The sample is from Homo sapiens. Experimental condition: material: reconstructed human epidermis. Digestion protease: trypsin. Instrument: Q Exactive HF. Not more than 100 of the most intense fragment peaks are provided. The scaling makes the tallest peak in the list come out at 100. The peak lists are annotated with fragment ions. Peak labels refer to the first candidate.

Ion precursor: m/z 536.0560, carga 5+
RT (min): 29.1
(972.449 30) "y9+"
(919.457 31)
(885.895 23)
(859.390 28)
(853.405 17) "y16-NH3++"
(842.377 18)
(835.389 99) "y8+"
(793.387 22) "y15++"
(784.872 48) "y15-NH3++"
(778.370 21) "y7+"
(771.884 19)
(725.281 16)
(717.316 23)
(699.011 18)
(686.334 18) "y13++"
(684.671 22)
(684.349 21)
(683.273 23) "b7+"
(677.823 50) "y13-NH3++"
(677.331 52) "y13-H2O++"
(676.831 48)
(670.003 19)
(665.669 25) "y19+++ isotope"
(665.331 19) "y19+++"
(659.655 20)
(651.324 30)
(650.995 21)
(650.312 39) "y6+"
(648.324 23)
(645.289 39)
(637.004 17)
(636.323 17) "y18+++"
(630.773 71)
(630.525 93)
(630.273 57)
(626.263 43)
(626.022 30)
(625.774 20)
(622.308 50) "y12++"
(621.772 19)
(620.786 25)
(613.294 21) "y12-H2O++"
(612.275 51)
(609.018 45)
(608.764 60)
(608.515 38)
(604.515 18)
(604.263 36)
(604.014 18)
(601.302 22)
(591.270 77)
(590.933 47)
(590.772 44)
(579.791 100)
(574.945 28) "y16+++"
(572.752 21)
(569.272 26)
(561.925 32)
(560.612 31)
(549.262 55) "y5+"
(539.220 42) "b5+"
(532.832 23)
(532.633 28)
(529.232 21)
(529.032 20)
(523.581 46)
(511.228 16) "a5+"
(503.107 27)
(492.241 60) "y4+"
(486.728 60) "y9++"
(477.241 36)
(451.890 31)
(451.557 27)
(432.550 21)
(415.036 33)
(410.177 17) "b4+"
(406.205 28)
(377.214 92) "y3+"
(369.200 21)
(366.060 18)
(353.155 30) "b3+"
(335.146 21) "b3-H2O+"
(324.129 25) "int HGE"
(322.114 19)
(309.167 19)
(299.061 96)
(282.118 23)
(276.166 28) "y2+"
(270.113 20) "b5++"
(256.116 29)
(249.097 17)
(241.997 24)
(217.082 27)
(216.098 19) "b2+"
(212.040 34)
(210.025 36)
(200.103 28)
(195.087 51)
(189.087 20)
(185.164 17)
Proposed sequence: SQHGESGSAIHGR(+0.98)QGTIHGQTGDTTR - 0.85
Modified residues: citrullination on R13 | Chemical formula: C106H170N40O42 | Calculated monoisotopic mass: 2675.2396 Da | Error: +1.5 ppm | Backbone bonds with an ion: 18 of 25 | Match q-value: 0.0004 | Organism: Homo sapiens | Neutral mass: 2675.244 Da